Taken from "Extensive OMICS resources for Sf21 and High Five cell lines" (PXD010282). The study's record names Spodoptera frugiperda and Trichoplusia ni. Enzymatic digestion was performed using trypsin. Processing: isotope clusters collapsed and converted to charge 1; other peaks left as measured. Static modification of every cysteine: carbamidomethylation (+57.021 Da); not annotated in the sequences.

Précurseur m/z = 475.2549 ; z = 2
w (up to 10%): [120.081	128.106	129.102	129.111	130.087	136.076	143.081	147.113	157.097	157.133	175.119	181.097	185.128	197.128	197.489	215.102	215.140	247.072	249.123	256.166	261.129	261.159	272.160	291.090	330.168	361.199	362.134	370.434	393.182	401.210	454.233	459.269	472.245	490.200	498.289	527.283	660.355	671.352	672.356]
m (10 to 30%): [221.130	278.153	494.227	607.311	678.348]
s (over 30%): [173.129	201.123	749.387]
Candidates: {"SLAALTDMK": 0.99}
Error: +0.2 ppm; Matched intensity: 79%; Bonds covered: 7 of 8; From protein: Glutaminyl-peptide cyclotransferase (LOC113492186, A0A7E5VAM5); Species: Trichoplusia ni; Stretches of unproven order: S1-L2
Fragment assignments: 173.129 a(2)+, 749.387 y(7)+, 201.123 b(2)+, 678.348 y(6)+, 278.153 y(2)+, 607.311 y(5)+, 494.227 y(4)+, 272.160 b(3)+, 672.356 b(7)+, 129.102 y(1)-H2O+, 147.113 y(1)+, 393.182 y(3)+, 157.133 internal LA-CO, 261.129 y(2)-NH3+, 256.166 internal LAA, 215.140 internal LT, 197.128 internal LT-H2O, 185.128 internal LA, 330.168 internal LTD, 143.081 internal AA, 130.087 y(1)-NH3+